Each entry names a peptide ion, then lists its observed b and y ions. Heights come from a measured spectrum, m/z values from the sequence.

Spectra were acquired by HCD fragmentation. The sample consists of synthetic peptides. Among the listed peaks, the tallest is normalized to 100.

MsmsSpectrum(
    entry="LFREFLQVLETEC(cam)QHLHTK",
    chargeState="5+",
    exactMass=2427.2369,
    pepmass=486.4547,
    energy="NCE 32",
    data={
    147.113: (35, "y1"),
    248.160: (50, "y2"),
    261.160: (12, "b2"),
    318.185: (4, "y5^2+"),
    347.190: (11, "b5^2+"),
    385.219: (49, "y3"),
    403.732: (11, "b6^2+"),
    417.261: (12, "b3"),
    462.229: (35, "y7^2+"),
    467.761: (49, "b7^2+"),
    498.303: (26, "y4"),
    517.295: (14, "b8^2+"),
    526.751: (23, "y8^2+"),
    546.303: (15, "b4"),
    577.275: (63, "y9^2+"),
    635.362: (30, "y5"),
    641.796: (60, "y10^2+"),
    693.372: (69, "b5"),
    698.338: (18, "y11^2+"),
    763.421: (11, "y6"),
    806.456: (64, "b6"),
    923.452: (18, "y7"),
    934.515: (100, "b7"),
    1033.583: (18, "b8"),
    1052.494: (7, "y8")
}
)

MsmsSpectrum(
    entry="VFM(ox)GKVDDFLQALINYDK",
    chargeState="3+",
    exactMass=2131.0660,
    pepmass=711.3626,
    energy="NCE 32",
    data={
    147.113: (14, "y1"),
    247.144: (26, "b2"),
    262.140: (26, "y2"),
    383.211: (2, "y6^2+"),
    394.180: (13, "b3"),
    397.199: (2, "b7^2+"),
    418.729: (1, "y7^2+"),
    425.203: (36, "y3"),
    451.201: (3, "b4"),
    454.713: (10, "b8^2+"),
    482.759: (3, "y8^2+"),
    528.247: (15, "b9^2+"),
    539.246: (78, "y4"),
    579.296: (10, "b5"),
    584.789: (7, "b10^2+"),
    648.818: (10, "b11^2+"),
    652.330: (79, "y5"),
    678.364: (9, "b6"),
    684.337: (6, "b12^2+"),
    765.414: (65, "y6"),
    793.391: (8, "b7"),
    836.451: (100, "y7"),
    869.954: (2, "y15^2+"),
    908.418: (26, "b8"),
    935.974: (2, "b16^2+"),
    943.472: (5, "y16^2+"),
    964.510: (47, "y8"),
    993.487: (2, "b17^2+"),
    1017.006: (2, "y17^2+"),
    1055.487: (47, "b9"),
    1077.594: (8, "y9"),
    1168.571: (16, "b10"),
    1224.662: (2, "y10"),
    1296.629: (2, "b11"),
    1339.689: (2, "y11"),
    1367.666: (1, "b12"),
    1454.716: (2, "y12"),
    1553.785: (1, "y13")
}
)

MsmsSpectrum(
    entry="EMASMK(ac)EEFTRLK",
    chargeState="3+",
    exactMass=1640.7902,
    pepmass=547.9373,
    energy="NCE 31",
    data={
    147.113: (7, "y1"),
    260.197: (4, "y2"),
    261.090: (4, "b2"),
    332.711: (2, "y5^2+"),
    397.232: (1, "y6^2+"),
    416.298: (5, "y3"),
    461.753: (5, "y7^2+"),
    517.346: (9, "y4"),
    546.806: (60, "y8^2+"),
    612.326: (49, "y9^2+"),
    655.842: (100, "y10^2+"),
    664.414: (19, "y5"),
    691.361: (86, "y11^2+"),
    756.881: (6, "y12^2+"),
    793.457: (22, "y6"),
    922.499: (38, "y7"),
    1092.605: (16, "y8")
}
)

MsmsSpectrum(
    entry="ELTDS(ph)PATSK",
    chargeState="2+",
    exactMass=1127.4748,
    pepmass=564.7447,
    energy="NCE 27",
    data={
    147.113: (24, "y1"),
    234.145: (41, "y2"),
    243.134: (35, "b2"),
    335.193: (38, "y3"),
    393.157: (8, "y7^2+"),
    406.230: (8, "y4"),
    500.223: (13, "y9^2+"),
    503.282: (78, "y5"),
    670.281: (46, "y6"),
    785.308: (52, "y7"),
    886.355: (100, "y8")
}
)

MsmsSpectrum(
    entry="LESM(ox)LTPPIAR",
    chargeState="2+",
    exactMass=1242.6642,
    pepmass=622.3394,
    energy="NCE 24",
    data={
    175.119: (4, "y1"),
    243.134: (16, "b2"),
    246.156: (6, "y2"),
    330.166: (6, "b3"),
    456.293: (4, "y4"),
    477.201: (9, "b4"),
    501.276: (45, "y9^2+"),
    553.346: (100, "y5"),
    565.797: (5, "y10^2+"),
    590.285: (9, "b5"),
    654.393: (53, "y6"),
    691.333: (19, "b6"),
    767.477: (29, "y7"),
    1001.545: (22, "y9")
}
)

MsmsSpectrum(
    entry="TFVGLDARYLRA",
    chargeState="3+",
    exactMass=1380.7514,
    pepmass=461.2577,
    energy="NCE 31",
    data={
    249.123: (15, "b2"),
    339.706: (4, "y5^2+"),
    375.224: (29, "y6^2+"),
    432.738: (1, "y7^2+"),
    489.280: (1, "y8^2+"),
    517.791: (42, "y9^2+"),
    518.297: (24, "b5"),
    522.303: (2, "y4"),
    567.325: (100, "y10^2+"),
    640.859: (12, "y11^2+")
}
)

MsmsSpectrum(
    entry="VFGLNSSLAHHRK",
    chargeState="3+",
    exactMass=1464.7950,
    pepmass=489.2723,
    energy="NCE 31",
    data={
    147.113: (7, "y1"),
    247.144: (11, "b2"),
    303.214: (4, "y2"),
    304.166: (6, "b3"),
    424.746: (2, "y7^2+"),
    440.273: (9, "y3"),
    468.262: (7, "y8^2+"),
    525.284: (20, "y9^2+"),
    577.332: (11, "y4"),
    581.826: (9, "y10^2+"),
    610.336: (100, "y11^2+"),
    648.369: (9, "y5"),
    683.871: (50, "y12^2+"),
    761.453: (4, "y6"),
    848.485: (4, "y7"),
    935.517: (5, "y8"),
    1049.560: (4, "y9")
}
)

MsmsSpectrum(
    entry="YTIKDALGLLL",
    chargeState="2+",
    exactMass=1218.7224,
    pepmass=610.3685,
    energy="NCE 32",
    data={
    132.102: (17, "y1"),
    245.186: (56, "y2"),
    265.118: (6, "b2"),
    431.737: (4, "b8^2+"),
    488.279: (3, "b9^2+"),
    506.297: (2, "b4"),
    621.324: (6, "b5"),
    692.361: (6, "b6"),
    805.445: (11, "b7"),
    842.535: (3, "y8"),
    862.467: (75, "b8"),
    955.619: (3, "y9"),
    975.551: (100, "b9"),
    1088.635: (8, "b10")
}
)

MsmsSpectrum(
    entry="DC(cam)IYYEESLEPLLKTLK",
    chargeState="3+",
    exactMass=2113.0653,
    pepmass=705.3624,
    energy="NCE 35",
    data={
    147.113: (8, "y1"),
    260.197: (4, "y2"),
    276.065: (100, "b2"),
    361.245: (10, "y3"),
    389.149: (20, "b3"),
    406.784: (12, "y7^2+"),
    489.340: (13, "y4"),
    552.212: (4, "b4"),
    571.363: (3, "y10^2+"),
    602.424: (7, "y5"),
    635.884: (4, "y11^2+"),
    700.406: (7, "y12^2+"),
    715.276: (2, "b5"),
    715.508: (3, "y6"),
    781.937: (12, "y13^2+"),
    812.560: (40, "y7"),
    844.318: (1, "b6"),
    863.469: (14, "y14^2+"),
    920.011: (5, "y15^2+"),
    941.603: (11, "y8"),
    1054.687: (6, "y9"),
    1141.719: (8, "y10"),
    1270.762: (5, "y11"),
    1399.804: (2, "y12")
}
)

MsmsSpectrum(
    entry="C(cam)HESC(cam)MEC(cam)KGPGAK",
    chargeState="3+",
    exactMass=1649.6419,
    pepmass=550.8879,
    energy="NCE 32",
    data={
    147.113: (45, "y1"),
    218.150: (10, "y2"),
    275.171: (8, "y3"),
    279.174: (7, "y6^2+"),
    298.097: (87, "b2"),
    337.605: (10, "b5^2+"),
    359.189: (47, "y7^2+"),
    372.224: (32, "y4"),
    423.711: (6, "y8^2+"),
    427.139: (36, "b3"),
    429.246: (100, "y5"),
    467.646: (6, "b7^2+"),
    489.231: (10, "y9^2+"),
    514.171: (20, "b4"),
    557.341: (45, "y6"),
    569.246: (19, "y10^2+"),
    612.762: (48, "y11^2+"),
    640.220: (11, "b10^2+"),
    674.202: (64, "b5"),
    677.283: (84, "y12^2+"),
    717.257: (6, "b12^2+"),
    717.371: (73, "y7"),
    745.813: (28, "y13^2+"),
    752.775: (14, "b13^2+"),
    805.243: (38, "b6"),
    846.414: (47, "y8"),
    934.285: (39, "b7"),
    977.454: (20, "y9"),
    1094.316: (17, "b8"),
    1137.485: (2, "y10"),
    1224.517: (2, "y11")
}
)